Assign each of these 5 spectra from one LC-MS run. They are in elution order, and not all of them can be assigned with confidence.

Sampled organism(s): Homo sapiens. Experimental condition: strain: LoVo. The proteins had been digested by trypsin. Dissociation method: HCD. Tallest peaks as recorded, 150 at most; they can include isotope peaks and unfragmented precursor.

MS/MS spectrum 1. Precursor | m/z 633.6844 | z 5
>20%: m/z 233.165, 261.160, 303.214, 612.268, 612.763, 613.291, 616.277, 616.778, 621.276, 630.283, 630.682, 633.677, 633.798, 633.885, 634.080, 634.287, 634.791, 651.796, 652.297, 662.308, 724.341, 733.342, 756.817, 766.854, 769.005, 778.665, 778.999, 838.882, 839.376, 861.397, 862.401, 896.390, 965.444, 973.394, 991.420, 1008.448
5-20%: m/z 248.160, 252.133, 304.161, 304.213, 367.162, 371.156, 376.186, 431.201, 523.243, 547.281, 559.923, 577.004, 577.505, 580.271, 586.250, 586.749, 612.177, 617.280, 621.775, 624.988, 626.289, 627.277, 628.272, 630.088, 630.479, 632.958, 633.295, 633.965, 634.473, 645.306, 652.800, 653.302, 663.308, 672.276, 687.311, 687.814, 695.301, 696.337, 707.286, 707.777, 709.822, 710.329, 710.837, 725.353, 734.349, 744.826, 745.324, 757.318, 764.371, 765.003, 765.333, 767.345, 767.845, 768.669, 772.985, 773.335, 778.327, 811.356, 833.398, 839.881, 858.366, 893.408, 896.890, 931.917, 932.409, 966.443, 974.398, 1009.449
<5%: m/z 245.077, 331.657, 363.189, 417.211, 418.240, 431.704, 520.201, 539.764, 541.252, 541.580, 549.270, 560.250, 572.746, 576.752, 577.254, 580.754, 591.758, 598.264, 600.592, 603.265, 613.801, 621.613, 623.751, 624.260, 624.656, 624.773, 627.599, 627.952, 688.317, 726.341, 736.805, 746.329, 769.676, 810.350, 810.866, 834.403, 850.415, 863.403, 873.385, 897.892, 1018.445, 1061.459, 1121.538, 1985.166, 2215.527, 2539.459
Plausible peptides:
1. RDFYAAHPSADAAN(+0.98)GSNEDRGEVADEDKR | 99%
Modifications: deamidation on N14 | Molecular formula: C129H194N42O52
Annotation:
- y2, 303.214
- y5^2+, 331.657
- int. PSAD, 371.156
- y3, 418.240
- b7^2+, 431.201
- b7^2+ isotope, 431.704
- b9^2+, 523.243
- y4, 547.281
- b11^2+, 616.277
- b11^2+ isotope, 616.778
- b11^2+ 2nd isotope, 617.280
- parent-H2O^5+, 630.088
- parent-NH3^5+, 630.283
- parent-NH3^5+ isotope, 630.479
- parent-NH3^5+ 2nd isotope, 630.682
- y11^2+, 645.306
- b12^2+, 651.796
- b12^2+ isotope, 652.297
- b12^2+ 2nd isotope, 652.800
- b12^2+ 3rd isotope, 653.302
- y5, 662.308
- y5 isotope, 663.308
- b13^2+, 687.311
- b13^2+ isotope, 687.814
- b13^2+ 2nd isotope, 688.317
- y12^2+, 709.822
- y12^2+ isotope, 710.329
- y12^2+ 2nd isotope, 710.837
- b6, 724.341
- y6, 733.342
- y6 isotope, 734.349
- b14^2+, 744.826
- b14^2+ isotope, 745.324
- y13^2+, 766.854
- y22^3+, 768.669
- y22^3+ isotope, 769.005
- b15^2+, 773.335
- b22^3+, 778.327
- b22^3+ isotope, 778.665
- b22^3+ 2nd isotope, 778.999
- y14^2+, 810.350
- b23^3+, 811.356
- a7, 833.398
- a7 isotope, 834.403
- y15^2+, 838.882
- y15^2+ isotope, 839.376
- y15^2+ 2nd isotope, 839.881
- b7, 861.397
- b7 isotope, 862.401
- b7 2nd isotope, 863.403
- b25^3+, 873.385
- y16^2+, 896.390
- y16^2+ isotope, 896.890
- y17^2+, 931.917

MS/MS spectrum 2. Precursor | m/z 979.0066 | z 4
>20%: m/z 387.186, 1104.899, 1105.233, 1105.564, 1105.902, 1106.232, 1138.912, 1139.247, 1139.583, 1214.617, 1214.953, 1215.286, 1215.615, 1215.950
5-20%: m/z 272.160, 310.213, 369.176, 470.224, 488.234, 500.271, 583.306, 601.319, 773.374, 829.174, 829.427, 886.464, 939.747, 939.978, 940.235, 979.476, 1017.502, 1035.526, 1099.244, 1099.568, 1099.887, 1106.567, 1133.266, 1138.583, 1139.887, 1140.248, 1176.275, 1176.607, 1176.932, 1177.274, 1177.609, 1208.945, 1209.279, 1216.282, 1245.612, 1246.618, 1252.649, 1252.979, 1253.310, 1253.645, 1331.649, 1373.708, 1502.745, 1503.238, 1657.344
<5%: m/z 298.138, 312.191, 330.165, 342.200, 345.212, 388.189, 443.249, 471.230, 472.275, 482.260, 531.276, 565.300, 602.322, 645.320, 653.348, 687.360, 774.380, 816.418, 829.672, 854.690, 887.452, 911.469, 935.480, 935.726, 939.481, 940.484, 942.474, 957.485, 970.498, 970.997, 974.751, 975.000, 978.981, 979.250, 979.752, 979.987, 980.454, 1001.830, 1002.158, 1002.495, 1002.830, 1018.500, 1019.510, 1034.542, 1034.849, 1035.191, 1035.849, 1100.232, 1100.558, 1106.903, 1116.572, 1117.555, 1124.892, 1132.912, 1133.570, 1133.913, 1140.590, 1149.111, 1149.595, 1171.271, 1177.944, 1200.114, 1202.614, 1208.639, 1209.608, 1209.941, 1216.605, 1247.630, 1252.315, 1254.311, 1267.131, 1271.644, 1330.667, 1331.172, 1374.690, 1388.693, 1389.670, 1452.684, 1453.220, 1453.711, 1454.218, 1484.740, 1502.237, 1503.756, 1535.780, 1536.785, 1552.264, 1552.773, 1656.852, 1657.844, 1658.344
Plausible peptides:
1. SAIDLTPIVVEDKEEKKEEEEKKEVMLQNGETPK | 99%
Modifications: none | Molecular formula: C168H282N42O62S
Annotation:
- b3, 272.160
- int. PIV, 310.213
- int. LTP, 312.191
- int. DLT, 330.165
- int. IDL, 342.200
- y3, 345.212
- b4-H2O, 369.176
- b4, 387.186
- b4 isotope, 388.189
- int. IDLT, 443.249
- a5, 472.275
- b5-H2O, 482.260
- b5, 500.271
- y5, 531.276
- b6-H2O, 583.306
- b6, 601.319
- b6 isotope, 602.322
- y6, 645.320
- int. PIVVED, 653.348
- y12^2+, 687.360
- y7, 773.374
- y7 isotope, 774.380
- y8, 886.464
- y22^3+, 887.452
- y32^4+, 939.481
- parent-NH3^4+, 974.751
- parent-NH3^4+ isotope, 975.000
- y25^3+, 1001.830
- y25^3+ isotope, 1002.158
- y25^3+ 2nd isotope, 1002.495
- y25^3+ 3rd isotope, 1002.830
- y9, 1017.502
- y9 isotope, 1018.500
- y26^3+, 1034.849
- y26^3+ isotope, 1035.191
- y26^3+ 2nd isotope, 1035.526
- y28^3+, 1104.899
- y28^3+ isotope, 1105.233
- y28^3+ 2nd isotope, 1105.564
- y28^3+ 3rd isotope, 1105.902
- y10, 1116.572
- b20-NH3^2+, 1133.570
- y29^3+, 1138.583
- y29^3+ isotope, 1138.912
- y29^3+ 2nd isotope, 1139.247
- y29^3+ 3rd isotope, 1139.583
- y30^3+, 1176.275
- y30^3+ isotope, 1176.607
- y30^3+ 2nd isotope, 1176.932
- y30^3+ 3rd isotope, 1177.274
- y31^3+, 1214.617
- y31^3+ isotope, 1214.953
- y31^3+ 2nd isotope, 1215.286
- y31^3+ 3rd isotope, 1215.615
- y11, 1245.612
- y11 isotope, 1246.618
- y11 2nd isotope, 1247.630
- y32^3+, 1252.315
- y32^3+ isotope, 1252.649
- y32^3+ 2nd isotope, 1252.979
- y32^3+ 3rd isotope, 1253.310
- y22^2+, 1330.667
- y22^2+ isotope, 1331.172
- y12, 1373.708
- y25^2+, 1502.237
- y25^2+ isotope, 1502.745
- y25^2+ 2nd isotope, 1503.238
- y28^2+, 1656.852
- y28^2+ isotope, 1657.344
- y28^2+ 2nd isotope, 1657.844
- y28^2+ 3rd isotope, 1658.344

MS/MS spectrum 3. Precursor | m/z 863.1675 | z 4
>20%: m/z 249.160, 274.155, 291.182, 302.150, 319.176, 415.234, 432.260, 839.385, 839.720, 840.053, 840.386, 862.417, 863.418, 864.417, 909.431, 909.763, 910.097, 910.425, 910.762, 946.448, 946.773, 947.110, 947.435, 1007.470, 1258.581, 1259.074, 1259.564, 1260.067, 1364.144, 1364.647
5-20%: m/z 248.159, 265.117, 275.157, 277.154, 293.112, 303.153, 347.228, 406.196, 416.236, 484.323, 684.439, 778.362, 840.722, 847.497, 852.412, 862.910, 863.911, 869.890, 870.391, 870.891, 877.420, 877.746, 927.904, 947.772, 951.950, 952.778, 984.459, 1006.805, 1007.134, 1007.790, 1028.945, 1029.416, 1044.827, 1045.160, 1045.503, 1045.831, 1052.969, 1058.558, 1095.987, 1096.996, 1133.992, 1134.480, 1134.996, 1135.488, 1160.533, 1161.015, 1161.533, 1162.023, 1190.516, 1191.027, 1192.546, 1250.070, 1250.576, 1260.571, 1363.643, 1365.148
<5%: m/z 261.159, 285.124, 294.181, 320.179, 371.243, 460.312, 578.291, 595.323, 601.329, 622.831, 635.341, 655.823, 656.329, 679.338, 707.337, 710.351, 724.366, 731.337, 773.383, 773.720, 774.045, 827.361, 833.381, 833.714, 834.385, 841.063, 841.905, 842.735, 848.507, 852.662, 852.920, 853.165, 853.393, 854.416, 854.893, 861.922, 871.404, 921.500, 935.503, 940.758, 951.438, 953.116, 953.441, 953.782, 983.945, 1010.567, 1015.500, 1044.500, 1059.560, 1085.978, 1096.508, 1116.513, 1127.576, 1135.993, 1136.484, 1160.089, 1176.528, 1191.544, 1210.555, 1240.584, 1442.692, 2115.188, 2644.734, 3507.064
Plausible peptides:
1. (+43.01)-KFLYEPLPVESHLDHC(+57.02)MHDHFNAEIVTK | 98%
Modifications: carbamylation on the N-terminus and carbamidomethylation on C16 | Molecular formula: C155H229N41O45S2
Annotation:
- y2, 248.159
- int. LY-CO, 249.160
- int. FL, 261.159
- int. YE-CO, 265.117
- int. LY, 277.154
- a2, 291.182
- int. YE, 293.112
- b2-NH3, 302.150
- b2-NH3 isotope, 303.153
- b2, 319.176
- b2 isotope, 320.179
- y3, 347.228
- int. LYE, 406.196
- b3-NH3, 415.234
- b3-NH3 isotope, 416.236
- b3, 432.260
- y4, 460.312
- b4-NH3, 578.291
- b4, 595.323
- y11^2+, 655.823
- y11^2+ isotope, 656.329
- b5-NH3, 707.337
- b5, 724.366
- y21^3+, 839.385
- y21^3+ isotope, 839.720
- y21^3+ 2nd isotope, 840.053
- y21^3+ 3rd isotope, 840.386
- y14^2+, 869.890
- y14^2+ isotope, 870.391
- y14^2+ 2nd isotope, 870.891
- y23^3+, 909.431
- y23^3+ isotope, 909.763
- y23^3+ 2nd isotope, 910.097
- y23^3+ 3rd isotope, 910.425
- y8, 921.500
- y16^2+, 983.945
- y25^3+, 1006.805
- y25^3+ isotope, 1007.134
- y25^3+ 2nd isotope, 1007.470
- y26^3+, 1044.500
- y26^3+ isotope, 1044.827
- y26^3+ 2nd isotope, 1045.160
- y26^3+ 3rd isotope, 1045.503
- y9, 1058.558
- y9 isotope, 1059.560
- y18^2+, 1095.987
- y21-NH3^2+, 1250.070
- y21-NH3^2+ isotope, 1250.576
- y21^2+, 1258.581
- y21^2+ isotope, 1259.074
- y23^2+, 1363.643
- y23^2+ isotope, 1364.144
- y23^2+ 2nd isotope, 1364.647
- y23^2+ 3rd isotope, 1365.148

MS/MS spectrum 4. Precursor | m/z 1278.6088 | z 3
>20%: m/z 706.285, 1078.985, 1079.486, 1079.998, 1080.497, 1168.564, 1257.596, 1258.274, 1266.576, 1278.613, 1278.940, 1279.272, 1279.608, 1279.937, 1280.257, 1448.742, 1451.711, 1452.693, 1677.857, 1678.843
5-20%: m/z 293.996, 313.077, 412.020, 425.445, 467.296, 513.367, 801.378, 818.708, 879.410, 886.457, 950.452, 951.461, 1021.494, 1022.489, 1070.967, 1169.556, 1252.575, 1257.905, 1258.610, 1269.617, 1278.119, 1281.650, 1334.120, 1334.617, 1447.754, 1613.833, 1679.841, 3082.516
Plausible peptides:
1. SPNC(+57.02)QGLMHLQGKPVC(+57.02)SFDPEGLIFAAGVNSEM(+15.99)VK | 60%
Annotation:
- int. PVC(+57.02)SFD, 706.285
- y8, 879.410
- y9-CH4SO, 886.457
- y9, 950.452
- y9 isotope, 951.461
- y10, 1021.494
- y10 isotope, 1022.489
- b19^2+, 1078.985
- b19^2+ isotope, 1079.486
- y11, 1168.564
- b11, 1266.576
- parent^3+, 1278.613
- parent^3+ isotope, 1278.940
- parent^3+ 2nd isotope, 1279.272
- parent^3+ 3rd isotope, 1279.608
- y12, 1281.650
- b13, 1451.711
- y16, 1677.857

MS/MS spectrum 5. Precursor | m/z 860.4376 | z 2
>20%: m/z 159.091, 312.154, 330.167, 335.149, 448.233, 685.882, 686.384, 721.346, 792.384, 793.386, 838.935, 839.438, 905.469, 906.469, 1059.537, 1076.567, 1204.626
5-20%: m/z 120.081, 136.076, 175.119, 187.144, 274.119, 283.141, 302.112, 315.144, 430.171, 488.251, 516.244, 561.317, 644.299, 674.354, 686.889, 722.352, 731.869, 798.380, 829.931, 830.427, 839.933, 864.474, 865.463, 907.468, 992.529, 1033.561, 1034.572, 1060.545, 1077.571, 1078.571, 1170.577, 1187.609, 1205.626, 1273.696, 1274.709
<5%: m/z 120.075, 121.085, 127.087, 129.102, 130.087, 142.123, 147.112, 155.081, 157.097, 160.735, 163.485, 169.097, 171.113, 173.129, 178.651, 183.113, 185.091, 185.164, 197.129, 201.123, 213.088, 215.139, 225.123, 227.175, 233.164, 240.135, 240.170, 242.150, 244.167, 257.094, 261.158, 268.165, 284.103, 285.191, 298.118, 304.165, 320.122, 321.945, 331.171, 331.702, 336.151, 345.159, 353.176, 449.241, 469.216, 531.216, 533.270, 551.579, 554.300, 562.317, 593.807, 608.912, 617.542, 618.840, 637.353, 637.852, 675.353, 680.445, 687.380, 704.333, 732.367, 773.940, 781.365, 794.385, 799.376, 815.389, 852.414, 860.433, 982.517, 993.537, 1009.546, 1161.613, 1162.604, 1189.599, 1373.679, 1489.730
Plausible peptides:
1. LTDWQK(+43.01)LAC(+57.02)LLC(+57.02)R | 99%
Modifications: carbamylation on K6, carbamidomethylation on C9 and carbamidomethylation on C12 | Molecular formula: C74H122N22O21S2
Annotation:
- W immonium, 159.091
- y1, 175.119
- a2, 187.144
- b2-H2O, 197.129
- b2, 215.139
- int. LL, 227.175
- int. C(+57.02)L, 274.119
- int. K(+43.01)L, 285.191
- int. DW, 302.112
- b3-H2O, 312.154
- int. WQ, 315.144
- b3, 330.167
- b3 isotope, 331.171
- y2, 335.149
- y2 isotope, 336.151
- int. LAC(+57.02), 345.159
- int. DWQ, 430.171
- y3, 448.233
- a4, 488.251
- b4, 516.244
- int. TDWQ, 531.216
- y4, 561.317
- y4 isotope, 562.317
- b5, 644.299
- y5, 721.346
- y5 isotope, 722.352
- y6, 792.384
- y6 isotope, 793.386
- y6 2nd isotope, 794.385
- b6-NH3, 798.380
- parent^2+, 860.433
- y7, 905.469
- y7 isotope, 906.469
- y7 2nd isotope, 907.468
- y8-NH3, 1059.537
- y8-NH3 isotope, 1060.545
- y8, 1076.567
- y8 isotope, 1077.571
- y8 2nd isotope, 1078.571
- y9-NH3, 1187.609
- y9, 1204.626
- y9 isotope, 1205.626
- y10-NH3, 1373.679